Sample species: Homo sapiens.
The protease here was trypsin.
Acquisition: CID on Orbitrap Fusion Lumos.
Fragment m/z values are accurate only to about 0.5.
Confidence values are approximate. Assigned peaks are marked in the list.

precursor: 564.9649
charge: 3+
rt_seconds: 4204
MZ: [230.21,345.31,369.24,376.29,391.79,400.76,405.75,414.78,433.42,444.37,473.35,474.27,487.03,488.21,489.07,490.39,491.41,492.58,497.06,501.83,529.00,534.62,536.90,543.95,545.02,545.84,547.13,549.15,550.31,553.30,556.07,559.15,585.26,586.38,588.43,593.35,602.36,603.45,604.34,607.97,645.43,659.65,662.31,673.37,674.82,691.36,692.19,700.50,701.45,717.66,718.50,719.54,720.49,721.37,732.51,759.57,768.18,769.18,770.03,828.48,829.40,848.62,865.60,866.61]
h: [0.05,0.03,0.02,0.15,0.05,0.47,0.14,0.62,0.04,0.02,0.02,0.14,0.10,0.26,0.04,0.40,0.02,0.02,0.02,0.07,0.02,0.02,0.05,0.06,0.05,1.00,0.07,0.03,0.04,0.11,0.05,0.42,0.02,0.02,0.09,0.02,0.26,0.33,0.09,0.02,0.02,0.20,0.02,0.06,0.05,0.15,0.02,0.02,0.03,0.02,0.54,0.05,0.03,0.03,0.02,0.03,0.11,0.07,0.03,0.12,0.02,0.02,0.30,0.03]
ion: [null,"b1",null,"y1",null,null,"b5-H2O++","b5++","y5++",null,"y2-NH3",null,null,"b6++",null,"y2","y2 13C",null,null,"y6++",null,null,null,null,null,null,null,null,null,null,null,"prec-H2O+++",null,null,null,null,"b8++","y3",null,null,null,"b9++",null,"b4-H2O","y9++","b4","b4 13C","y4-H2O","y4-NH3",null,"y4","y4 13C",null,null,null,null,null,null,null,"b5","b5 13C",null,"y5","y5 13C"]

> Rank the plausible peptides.
[TMT6plex]-DVC[Carbamidomethyl]SHFDLNK[TMT6plex], 0.99

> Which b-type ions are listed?
b1, b4, b5, b6, b8 and b9.